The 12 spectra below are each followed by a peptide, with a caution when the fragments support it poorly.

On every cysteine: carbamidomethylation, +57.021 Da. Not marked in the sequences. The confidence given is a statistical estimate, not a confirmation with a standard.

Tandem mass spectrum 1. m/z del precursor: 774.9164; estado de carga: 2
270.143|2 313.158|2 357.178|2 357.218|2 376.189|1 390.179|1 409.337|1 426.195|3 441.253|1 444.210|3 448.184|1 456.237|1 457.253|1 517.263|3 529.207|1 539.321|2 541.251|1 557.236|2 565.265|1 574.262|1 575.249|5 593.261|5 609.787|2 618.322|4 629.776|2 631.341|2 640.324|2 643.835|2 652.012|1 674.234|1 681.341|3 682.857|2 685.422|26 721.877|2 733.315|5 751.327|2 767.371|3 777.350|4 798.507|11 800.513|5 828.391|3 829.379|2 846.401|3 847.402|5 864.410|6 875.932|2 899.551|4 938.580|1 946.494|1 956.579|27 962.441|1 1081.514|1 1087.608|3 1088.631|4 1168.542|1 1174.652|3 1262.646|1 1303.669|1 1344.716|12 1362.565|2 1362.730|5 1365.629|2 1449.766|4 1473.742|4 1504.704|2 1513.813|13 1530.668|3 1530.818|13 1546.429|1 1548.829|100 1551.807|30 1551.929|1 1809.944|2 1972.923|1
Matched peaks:
685.422 y5
798.507 y6
899.551 y7
956.579 y8
1087.608 y9
1174.652 y10
631.341 y11++
1362.730 y12
1449.766 y13
593.261 b6
751.327 b8
864.410 b9
1303.669 b12
357.218 y3-NH3
938.580 y8-H2O
1344.716 y12-H2O
270.143 b3-H2O
357.178 b4-H2O
444.210 b5-H2O
575.249 b6-H2O
733.315 b8-H2O
846.401 b9-H2O
565.265 a6
1548.829 prec
539.321 internal PK[hydroxyisobutyryl]QV
Likeliest peptide: VSTSSMGTLPK[hydroxyisobutyryl]QVK
Estimated probability: 90%
Other contenders: none close
Modifications: hydroxyisobutyrylation on K11
Molecular formula: C66H117N17O23S
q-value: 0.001
Taxon: Mus musculus
Observed mass: 1547.818 Da

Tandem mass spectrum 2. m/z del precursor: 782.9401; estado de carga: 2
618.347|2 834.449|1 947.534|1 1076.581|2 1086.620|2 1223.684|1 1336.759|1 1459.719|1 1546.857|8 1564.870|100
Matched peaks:
618.347 y4
1086.620 y8
1223.684 y9
1336.759 y10
834.449 b7
947.534 b8
1076.581 b9
1564.870 prec
Likeliest peptide: EVIHNQLLEK[hydroxyisobutyryl]QK
Estimated probability: 35%
Other contenders: none of these (prob. 65%)
Observed mass: 1563.866 Da

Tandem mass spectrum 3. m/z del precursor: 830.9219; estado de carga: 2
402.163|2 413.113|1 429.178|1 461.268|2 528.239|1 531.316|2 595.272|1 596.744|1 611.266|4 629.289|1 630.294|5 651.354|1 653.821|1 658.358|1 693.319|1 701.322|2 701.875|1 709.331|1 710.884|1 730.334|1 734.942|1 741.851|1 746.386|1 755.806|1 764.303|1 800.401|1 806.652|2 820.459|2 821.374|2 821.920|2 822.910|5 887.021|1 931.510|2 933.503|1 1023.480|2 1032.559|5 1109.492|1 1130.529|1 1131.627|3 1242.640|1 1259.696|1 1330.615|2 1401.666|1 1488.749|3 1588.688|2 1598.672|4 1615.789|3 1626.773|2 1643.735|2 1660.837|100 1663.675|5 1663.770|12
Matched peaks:
531.316 y5
931.510 y8
1032.559 y9
1131.627 y10
1259.696 y11
1488.749 y13
402.163 b4
629.289 b6
730.334 b7
1130.529 b10
1330.615 b12
1401.666 b13
701.322 b13++
1242.640 y11-NH3
821.920 prec-H2O++
1660.837 prec
Likeliest peptide: ATNDQVTK[hydroxyisobutyryl]DAAEAIK
Estimated probability: 40%
Other contenders: none of these (prob. 60%)
Observed mass: 1659.829 Da

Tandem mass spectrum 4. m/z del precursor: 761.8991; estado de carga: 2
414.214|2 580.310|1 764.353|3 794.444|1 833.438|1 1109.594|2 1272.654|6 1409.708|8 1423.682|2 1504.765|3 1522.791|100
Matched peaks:
580.310 y4
794.444 y5
1109.594 y8
1272.654 y9
1409.708 y10
414.214 b3
1522.791 prec
Likeliest peptide: IHYDSIK[hydroxyisobutyryl]LYER
Estimated probability: 40%
Other contenders: none of these (prob. 60%)
Observed mass: 1521.784 Da

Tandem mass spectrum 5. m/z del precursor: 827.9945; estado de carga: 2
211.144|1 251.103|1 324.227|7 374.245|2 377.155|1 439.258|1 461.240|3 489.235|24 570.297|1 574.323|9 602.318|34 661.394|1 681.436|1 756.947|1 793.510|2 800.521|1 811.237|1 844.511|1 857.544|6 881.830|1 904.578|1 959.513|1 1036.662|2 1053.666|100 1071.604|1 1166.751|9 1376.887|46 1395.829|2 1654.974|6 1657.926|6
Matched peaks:
800.521 y6
857.544 y7
1053.666 y9
1166.751 y10
1376.887 y12
489.235 b4
602.318 b5
251.103 a2
461.240 a4
574.323 a5
1654.974 prec
211.144 internal PL
324.227 internal PLI
Likeliest peptide: DYPLIPVGK[hydroxyisobutyryl]LVLNK
Estimated probability: 40%
Other contenders: none of these (prob. 60%)
Observed mass: 1653.974 Da

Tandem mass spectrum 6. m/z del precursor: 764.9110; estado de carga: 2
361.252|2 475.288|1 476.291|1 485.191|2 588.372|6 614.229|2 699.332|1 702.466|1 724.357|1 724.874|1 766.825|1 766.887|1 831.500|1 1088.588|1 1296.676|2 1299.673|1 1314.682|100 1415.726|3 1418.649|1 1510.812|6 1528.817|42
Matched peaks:
475.288 y3
588.372 y4
1088.588 y8
1314.682 y10
1415.726 y11
1296.676 y10-H2O
1528.817 prec
485.191 internal PEEE
614.229 internal PEEEE
Likeliest peptide: LTPEEEEILNK[hydroxyisobutyryl]K
Estimated probability: 85%
Other contenders: none of these (prob. 15%)
Modifications: hydroxyisobutyrylation on K11
Molecular formula: C67H113N15O25
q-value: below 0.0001
Taxon: Mus musculus
Observed mass: 1527.807 Da

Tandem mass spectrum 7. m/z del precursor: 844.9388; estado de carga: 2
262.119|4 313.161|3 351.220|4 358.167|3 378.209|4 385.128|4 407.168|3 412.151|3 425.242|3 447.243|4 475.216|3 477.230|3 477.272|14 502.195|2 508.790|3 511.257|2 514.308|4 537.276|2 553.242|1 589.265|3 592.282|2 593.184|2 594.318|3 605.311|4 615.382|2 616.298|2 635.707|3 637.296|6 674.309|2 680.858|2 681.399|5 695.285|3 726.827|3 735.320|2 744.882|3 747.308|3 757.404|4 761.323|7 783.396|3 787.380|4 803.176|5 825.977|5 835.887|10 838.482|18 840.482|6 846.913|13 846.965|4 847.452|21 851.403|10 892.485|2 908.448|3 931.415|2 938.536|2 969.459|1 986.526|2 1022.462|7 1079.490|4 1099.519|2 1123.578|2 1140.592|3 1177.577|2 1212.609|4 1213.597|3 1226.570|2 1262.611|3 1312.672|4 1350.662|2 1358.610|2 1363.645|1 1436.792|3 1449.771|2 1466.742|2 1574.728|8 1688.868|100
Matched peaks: -
Likeliest peptide: unknown
Observed mass: 1687.863 Da

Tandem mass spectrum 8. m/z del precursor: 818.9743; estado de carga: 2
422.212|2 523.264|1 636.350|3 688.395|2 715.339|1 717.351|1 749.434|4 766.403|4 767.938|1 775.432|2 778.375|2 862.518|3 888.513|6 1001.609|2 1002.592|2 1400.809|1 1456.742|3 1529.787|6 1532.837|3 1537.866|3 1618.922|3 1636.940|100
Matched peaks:
688.395 y5
775.432 y6
888.513 y7
1001.609 y8
1400.809 y12
1537.866 y13
422.212 b4
523.264 b5
636.350 b6
749.434 b7
862.518 b8
1636.940 prec
Likeliest peptide: VHNATLILSEGLK[hydroxyisobutyryl]R
Estimated probability: 85%
Other contenders: none of these (prob. 15%)
Modifications: hydroxyisobutyrylation on K13
Molecular formula: C72H125N21O22
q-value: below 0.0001
Taxon: Mus musculus
Observed mass: 1635.934 Da

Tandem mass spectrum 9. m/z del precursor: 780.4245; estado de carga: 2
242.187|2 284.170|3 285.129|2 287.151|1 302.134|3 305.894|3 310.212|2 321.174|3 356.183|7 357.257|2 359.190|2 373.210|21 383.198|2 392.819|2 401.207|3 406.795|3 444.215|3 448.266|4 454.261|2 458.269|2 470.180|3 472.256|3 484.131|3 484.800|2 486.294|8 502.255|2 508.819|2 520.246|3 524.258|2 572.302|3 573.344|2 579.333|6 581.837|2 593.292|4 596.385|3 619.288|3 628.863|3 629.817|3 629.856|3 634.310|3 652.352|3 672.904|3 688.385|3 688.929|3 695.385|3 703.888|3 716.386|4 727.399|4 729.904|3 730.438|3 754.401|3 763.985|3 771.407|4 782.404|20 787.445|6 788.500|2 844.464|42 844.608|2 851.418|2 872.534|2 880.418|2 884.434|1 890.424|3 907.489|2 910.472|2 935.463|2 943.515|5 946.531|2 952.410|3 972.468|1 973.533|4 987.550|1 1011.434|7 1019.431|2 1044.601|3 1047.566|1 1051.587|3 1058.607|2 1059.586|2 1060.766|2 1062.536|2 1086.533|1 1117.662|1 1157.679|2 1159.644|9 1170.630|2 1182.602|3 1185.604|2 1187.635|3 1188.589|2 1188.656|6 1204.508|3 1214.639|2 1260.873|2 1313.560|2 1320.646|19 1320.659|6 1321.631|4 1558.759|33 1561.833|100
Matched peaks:
373.210 y3
486.294 y4
787.445 y7
844.464 y8
1058.607 y9
1159.644 y10
629.856 y11++
302.134 b3
401.207 b4
502.255 b5
716.386 b6
943.515 b9
472.256 b9++
1187.635 b11
356.183 y3-NH3
383.198 b4-H2O
1170.630 b11-NH3
771.407 prec-H2O++
Likeliest peptide: AETVTK[hydroxyisobutyryl]GGIMLPEK
Estimated probability: 90%
Other contenders: none close
Modifications: hydroxyisobutyrylation on K6
Molecular formula: C68H118N16O23S
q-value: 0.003
Observed mass: 1558.834 Da

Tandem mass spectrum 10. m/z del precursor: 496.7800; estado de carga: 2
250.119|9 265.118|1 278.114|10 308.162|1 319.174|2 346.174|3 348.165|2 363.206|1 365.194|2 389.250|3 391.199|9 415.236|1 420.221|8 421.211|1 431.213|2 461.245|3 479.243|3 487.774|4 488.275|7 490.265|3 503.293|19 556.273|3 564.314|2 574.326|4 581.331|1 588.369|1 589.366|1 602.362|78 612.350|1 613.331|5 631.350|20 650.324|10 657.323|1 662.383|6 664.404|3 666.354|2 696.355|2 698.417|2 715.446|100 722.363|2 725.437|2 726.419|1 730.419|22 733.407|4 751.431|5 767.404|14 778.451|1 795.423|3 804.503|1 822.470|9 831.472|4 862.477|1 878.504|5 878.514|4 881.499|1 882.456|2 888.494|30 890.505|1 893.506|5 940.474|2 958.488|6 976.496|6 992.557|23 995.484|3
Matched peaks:
389.250 y2
503.293 y3
602.362 y4
715.446 y5
878.514 y6
278.114 b2
391.199 b3
490.265 b4
698.417 y5-NH3
250.119 a2
363.206 a3
487.774 prec-H2O++
992.557 prec
Likeliest peptide: NYIVNK[hydroxyisobutyryl]R
Estimated probability: 90%
Other contenders: none close
Modifications: hydroxyisobutyrylation on K6
Molecular formula: C44H73N13O13
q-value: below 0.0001
Taxon: Mus musculus
Observed mass: 991.545 Da

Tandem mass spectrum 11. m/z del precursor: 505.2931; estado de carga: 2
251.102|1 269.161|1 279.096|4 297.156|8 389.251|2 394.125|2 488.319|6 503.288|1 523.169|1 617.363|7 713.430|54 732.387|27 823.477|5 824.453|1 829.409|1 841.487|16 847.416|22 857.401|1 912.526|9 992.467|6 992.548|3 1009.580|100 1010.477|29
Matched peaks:
503.288 y3
713.430 y5
841.487 y6
912.526 y7
297.156 b3
269.161 a3
1009.580 prec
Likeliest peptide: PAQPLK[hydroxyisobutyryl]NR
Estimated probability: 90%
Other contenders: none close
Modifications: hydroxyisobutyrylation on K6
Molecular formula: C44H76N14O13
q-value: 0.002
Observed mass: 1008.572 Da

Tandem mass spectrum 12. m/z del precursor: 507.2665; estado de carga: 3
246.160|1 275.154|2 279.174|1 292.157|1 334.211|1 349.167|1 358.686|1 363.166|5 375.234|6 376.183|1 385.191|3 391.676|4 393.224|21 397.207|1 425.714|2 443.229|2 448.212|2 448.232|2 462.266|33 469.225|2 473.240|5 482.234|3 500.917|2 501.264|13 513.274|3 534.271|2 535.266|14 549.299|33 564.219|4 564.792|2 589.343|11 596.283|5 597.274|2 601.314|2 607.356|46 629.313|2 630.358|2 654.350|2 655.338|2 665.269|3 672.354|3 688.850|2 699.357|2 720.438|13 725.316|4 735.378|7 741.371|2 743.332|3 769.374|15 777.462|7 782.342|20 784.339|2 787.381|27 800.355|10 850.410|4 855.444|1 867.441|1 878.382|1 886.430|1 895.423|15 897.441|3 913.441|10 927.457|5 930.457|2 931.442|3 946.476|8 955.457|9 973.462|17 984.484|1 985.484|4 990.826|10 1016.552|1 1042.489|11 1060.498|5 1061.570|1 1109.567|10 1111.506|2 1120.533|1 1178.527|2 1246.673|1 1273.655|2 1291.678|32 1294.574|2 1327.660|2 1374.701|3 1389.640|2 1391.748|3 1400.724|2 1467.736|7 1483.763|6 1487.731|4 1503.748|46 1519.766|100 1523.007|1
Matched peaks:
246.160 y2
393.224 y3
607.356 y4
720.438 y5
777.462 y6
1291.678 y10
743.332 b6
800.355 b7
913.441 b8
589.343 y4-H2O
1273.655 y10-H2O
482.234 b4-H2O
596.283 b5-H2O
725.316 b6-H2O
363.166 b6-H2O++
782.342 b7-H2O
391.676 b7-H2O++
895.423 b8-H2O
448.212 b8-H2O++
1109.567 b9-H2O
629.313 b10-NH3++
1327.660 b11-H2O
501.264 prec-H2O+++
Likeliest peptide: EVDRNEGLK[hydroxyisobutyryl]FAR
Estimated probability: 90%
Other contenders: none close
Modifications: hydroxyisobutyrylation on K9
Molecular formula: C65H106N20O22
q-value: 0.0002
Taxon: Mus musculus
Observed mass: 1518.778 Da

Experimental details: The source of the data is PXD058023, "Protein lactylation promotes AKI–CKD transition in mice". Species: Mus musculus. The enzyme used for digestion was trypsin. The instrument in this experiment was timsTOF Pro. Fragment peaks have been charge-reduced to 1+ wherever their charge could be determined.